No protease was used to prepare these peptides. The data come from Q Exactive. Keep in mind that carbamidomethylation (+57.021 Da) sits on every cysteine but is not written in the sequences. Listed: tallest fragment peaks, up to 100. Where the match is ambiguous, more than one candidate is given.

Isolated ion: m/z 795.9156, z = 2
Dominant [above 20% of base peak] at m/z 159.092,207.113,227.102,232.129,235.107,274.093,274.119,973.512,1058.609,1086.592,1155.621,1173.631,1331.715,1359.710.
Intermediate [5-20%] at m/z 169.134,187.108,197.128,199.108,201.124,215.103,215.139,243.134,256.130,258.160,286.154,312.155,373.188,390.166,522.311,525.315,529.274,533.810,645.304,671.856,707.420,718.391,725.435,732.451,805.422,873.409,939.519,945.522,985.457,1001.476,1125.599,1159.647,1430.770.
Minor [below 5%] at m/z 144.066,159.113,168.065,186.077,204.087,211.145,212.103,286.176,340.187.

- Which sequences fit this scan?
  YAVDIRSPAISWVN 99%

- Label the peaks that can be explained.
  232.129 is y2, 235.107 is b2, 718.391 is b6, 805.422 is b7, 973.512 is b9, 1086.592 is b10, 1173.631 is b11, 1359.710 is b12, 215.103 is y2-NH3, 1125.599 is y10-NH3, 1155.621 is b11-H2O, 207.113 is a2, 945.522 is a9, 1058.609 is a10, 1331.715 is a12, 201.124 is int(IS), 256.130 is int(SPA), 258.160 is int(WV-CO), 274.119 is int(SW), 286.154 is int(WV), 373.188 is int(SWV), 159.092 is Imm-W

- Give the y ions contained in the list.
  y2.

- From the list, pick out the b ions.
  b2, b6, b7, b9, b10, b11 and b12.

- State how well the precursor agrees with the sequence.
  The computed m/z is 795.9174; the error is therefore -2.2 ppm.